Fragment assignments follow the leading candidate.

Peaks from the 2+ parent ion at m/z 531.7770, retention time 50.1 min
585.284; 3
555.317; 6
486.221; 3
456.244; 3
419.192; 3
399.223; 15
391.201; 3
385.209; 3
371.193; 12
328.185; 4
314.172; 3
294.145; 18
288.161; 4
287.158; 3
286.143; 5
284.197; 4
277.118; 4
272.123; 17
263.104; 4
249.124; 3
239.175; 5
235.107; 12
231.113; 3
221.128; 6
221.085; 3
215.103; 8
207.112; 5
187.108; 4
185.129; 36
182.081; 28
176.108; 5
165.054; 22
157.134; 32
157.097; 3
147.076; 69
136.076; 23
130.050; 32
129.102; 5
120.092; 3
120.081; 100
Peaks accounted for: 147.08 (y1 +Q); 294.15 (y2 +F); 185.13 (b2 +AL); 284.20 (b3 +V); 399.22 (b4 +D); 555.32 (b6 +VG); 130.05 (y1-NH3); 277.12 (y2-NH3); 157.13 (a2); 129.10 (internal VG-CO); 157.10 (internal VG); 187.11 (internal VD-CO); 215.10 (internal VD); 235.11 (internal DF-CO); 263.10 (internal DF); 272.12 (internal DVG); 314.17 (internal VDV); 328.19 (internal LVD); 371.19 (internal VDVG); 419.19 (internal GVDF); 120.08 (immonium F)
Top candidate: ALVDVGVDFQ (confidence 99%)
Formula: C48H75N11O16 | Calculated monoisotopic mass: 1061.5393 Da | Matched intensity: 74% | Bond coverage: 6 of 9 | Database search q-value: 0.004 | Cleavage: one end was not made by the enzyme | Stretches of unproven order: A1-L2, V5-G6, V7-D8

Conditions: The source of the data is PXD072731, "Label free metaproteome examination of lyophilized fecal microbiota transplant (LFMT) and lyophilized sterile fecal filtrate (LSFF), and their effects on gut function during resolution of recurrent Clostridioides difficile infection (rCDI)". organism=Homo sapiens. Proteins were subjected to digestion with trypsin. Fragmentation was carried out by HCD, with Orbitrap Exploris 480 as the instrument.